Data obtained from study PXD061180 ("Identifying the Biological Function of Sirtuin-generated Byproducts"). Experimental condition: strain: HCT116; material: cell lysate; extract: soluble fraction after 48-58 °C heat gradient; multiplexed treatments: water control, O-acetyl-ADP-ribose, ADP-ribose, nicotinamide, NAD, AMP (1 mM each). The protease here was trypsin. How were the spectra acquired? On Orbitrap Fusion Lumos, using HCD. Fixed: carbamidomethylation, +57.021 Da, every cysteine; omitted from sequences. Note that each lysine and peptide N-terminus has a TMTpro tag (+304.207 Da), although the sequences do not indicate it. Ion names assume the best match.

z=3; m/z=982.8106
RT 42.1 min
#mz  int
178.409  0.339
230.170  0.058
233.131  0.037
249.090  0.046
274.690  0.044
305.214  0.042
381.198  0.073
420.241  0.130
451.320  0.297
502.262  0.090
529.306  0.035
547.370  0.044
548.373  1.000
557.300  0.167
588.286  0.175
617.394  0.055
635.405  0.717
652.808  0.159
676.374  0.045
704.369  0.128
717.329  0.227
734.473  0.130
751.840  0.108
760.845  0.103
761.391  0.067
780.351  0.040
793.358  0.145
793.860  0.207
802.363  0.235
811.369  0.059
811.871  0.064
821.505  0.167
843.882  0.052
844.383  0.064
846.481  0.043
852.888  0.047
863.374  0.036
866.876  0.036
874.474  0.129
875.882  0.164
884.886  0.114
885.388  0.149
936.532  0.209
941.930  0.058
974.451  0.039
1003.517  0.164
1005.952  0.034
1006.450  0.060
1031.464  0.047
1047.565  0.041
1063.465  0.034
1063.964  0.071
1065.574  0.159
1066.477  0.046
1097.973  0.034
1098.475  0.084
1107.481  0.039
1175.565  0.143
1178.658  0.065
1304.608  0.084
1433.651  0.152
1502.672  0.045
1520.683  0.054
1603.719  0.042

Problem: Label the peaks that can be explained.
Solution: 451.320 y1, 548.373 y2, 274.690 y2++, 635.405 y3, 734.473 y4, 821.505 y5, 936.532 y6, 1065.574 y7, 1178.658 y8, 420.241 b1, 557.300 b2, 704.369 b3, 761.391 b4, 381.198 b4++, 874.474 b5, 1003.517 b6, 502.262 b6++, 1175.565 b8, 588.286 b8++, 1304.608 b9, 652.808 b9++, 1433.651 b10, 717.329 b10++, 1520.683 b11, 760.845 b11++, 811.369 b12++, 884.886 b13++, 1005.952 b15++, 1063.465 b16++, 617.394 y3-H2O, 1047.565 y7-H2O, 1502.672 b11-H2O, 751.840 b11-H2O++, 1603.719 b12-H2O, 802.363 b12-H2O++, 875.882 b13-H2O++, 1097.973 b17-H2O++, 529.306 a2, 676.374 a3, 846.481 a5, 249.090 int TM(ox), 305.214 tag ion, 811.871 b12++ iso1, 885.388 b13++ iso1, 1006.450 b15++ iso1, 1063.964 b16++ iso1, 1098.475 b17-H2O++ iso1

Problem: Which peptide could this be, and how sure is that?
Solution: DHFGLEGDEESTM(ox)LEDSVSPK (99%)

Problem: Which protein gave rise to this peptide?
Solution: Talin-1 (TLN1, Q9Y490), residues 407 to 427.

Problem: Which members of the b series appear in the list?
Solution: b1, b2, b3, b4, b5, b6, b8, b9, b10, b11, b12, b13, b15 and b16.

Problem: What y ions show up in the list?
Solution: y1, y2, y3, y4, y5, y6, y7 and y8.

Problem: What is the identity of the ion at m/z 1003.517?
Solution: The m/z 1003.517 peak is b6, meaning the first 6 residues (DHFGLE), charge 1+.